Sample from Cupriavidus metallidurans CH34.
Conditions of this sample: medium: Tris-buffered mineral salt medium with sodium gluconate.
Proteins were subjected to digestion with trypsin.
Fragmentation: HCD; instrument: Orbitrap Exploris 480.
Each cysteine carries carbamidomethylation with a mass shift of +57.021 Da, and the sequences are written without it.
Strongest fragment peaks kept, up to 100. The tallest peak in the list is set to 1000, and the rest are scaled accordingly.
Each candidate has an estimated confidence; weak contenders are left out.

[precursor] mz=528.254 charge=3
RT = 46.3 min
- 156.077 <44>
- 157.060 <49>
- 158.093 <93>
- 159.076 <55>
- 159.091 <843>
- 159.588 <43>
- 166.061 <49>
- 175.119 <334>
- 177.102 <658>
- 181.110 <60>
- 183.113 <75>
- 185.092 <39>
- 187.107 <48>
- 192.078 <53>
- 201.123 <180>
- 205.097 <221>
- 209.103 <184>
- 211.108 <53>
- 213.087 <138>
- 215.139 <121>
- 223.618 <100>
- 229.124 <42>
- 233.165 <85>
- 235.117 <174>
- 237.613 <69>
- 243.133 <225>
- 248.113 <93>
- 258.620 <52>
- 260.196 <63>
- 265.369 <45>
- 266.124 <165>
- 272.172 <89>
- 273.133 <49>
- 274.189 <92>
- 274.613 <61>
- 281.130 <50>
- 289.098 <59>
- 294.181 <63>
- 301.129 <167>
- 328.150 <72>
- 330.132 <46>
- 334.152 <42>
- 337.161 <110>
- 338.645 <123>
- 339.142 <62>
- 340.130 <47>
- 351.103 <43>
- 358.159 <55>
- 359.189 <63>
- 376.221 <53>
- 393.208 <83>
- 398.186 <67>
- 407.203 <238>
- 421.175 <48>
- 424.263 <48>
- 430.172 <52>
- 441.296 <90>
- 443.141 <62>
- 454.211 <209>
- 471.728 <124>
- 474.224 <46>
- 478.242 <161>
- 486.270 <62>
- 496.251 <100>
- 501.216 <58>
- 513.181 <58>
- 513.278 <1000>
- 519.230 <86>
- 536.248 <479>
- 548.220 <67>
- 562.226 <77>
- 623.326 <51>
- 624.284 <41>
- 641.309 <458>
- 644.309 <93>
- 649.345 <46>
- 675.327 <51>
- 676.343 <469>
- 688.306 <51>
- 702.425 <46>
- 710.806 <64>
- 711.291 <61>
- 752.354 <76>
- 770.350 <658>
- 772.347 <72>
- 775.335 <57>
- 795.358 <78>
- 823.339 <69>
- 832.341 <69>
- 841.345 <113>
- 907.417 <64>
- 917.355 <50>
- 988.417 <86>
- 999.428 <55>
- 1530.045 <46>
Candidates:
* RAGLDYHEYATMR (0.99)
Share of listed intensity explained: 34%; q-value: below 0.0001; Organism: Cupriavidus metallidurans; Measured neutral mass: 1581.740 Da; Residues the ladder does not order: R1-D5, T11-M12
Assignments:
158.093: y1-NH3
175.119: y1
407.203: y3
430.172: internal-YHE
454.211: y7^2
471.728: b8^2
478.242: y4
496.251: b5-NH3
513.278: b5
624.284: y5-NH3
641.309: y5
676.343: b6
752.354: y6-H2O
770.350: y6
907.417: y7